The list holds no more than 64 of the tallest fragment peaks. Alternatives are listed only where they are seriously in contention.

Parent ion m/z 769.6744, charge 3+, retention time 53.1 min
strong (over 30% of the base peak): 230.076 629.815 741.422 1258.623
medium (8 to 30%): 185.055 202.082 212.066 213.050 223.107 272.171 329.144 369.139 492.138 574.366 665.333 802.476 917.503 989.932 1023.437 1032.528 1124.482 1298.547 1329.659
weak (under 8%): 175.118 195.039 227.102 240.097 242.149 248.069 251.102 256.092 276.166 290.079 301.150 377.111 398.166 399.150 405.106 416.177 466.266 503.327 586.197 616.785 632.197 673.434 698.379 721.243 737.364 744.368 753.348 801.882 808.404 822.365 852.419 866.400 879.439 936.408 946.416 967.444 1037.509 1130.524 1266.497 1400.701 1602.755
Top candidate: DNVSC[Carbamidomethyl]EDSAAPEDDEVASLRK
Match confidence: very high
Formula: C91H147N27O41S | Calculated mass: 2305.9968 Da | Intensity explained: 64% | Bond coverage: 15 of 20 | Protein: Golgin B1 (golgb1, A0A671VXN4) | Taxon: Sparus aurata | Neutral mass: 2306.001 Da | Order not fixed by the main ion series: D1-N2, P11-E12, S18-K21
Matched peaks:
* 503.33 = y4
* 574.37 = y5
* 673.43 = y6
* 802.48 = y7
* 917.50 = y8
* 1032.53 = y9
* 1258.62 = y11
* 629.82 = y11(2+)
* 1329.66 = y12
* 665.33 = y12(2+)
* 1400.70 = y13
* 744.37 = y14(2+)
* 1602.76 = y15
* 801.88 = y15(2+)
* 866.40 = y16(2+)
* 946.42 = y17(2+)
* 989.93 = y18(2+)
* 230.08 = b2
* 329.14 = b3
* 416.18 = b4
* 212.07 = b2-H2O
* 213.05 = b2-NH3
* 398.17 = b4-H2O
* 399.15 = b4-NH3
* 202.08 = a2
* 301.15 = a3
* 227.10 = internal-PE
* 248.07 = internal-SC[Carbamidomethyl]
* 290.08 = internal-C[Carbamidomethyl]E
* 377.11 = internal-SC[Carbamidomethyl]E
* 405.11 = internal-C[Carbamidomethyl]ED
* 492.14 = internal-SC[Carbamidomethyl]ED
* 586.20 = internal-PEDDE
Probable second peptide in the scan: LQSDEDVSQFDTR, charge 2, m/z 770.35; its peaks: y1 175.12, b2 242.15, y2 276.17, y6 753.35, y7 852.42, y8 967.44, y11 1298.55

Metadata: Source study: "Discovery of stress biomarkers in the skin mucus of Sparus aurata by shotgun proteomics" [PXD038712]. Species sampled: Sparus aurata. Conditions of this sample: material: skin mucus; treatment: hypoxia. Digestion: trypsin. Acquisition was done on Q Exactive.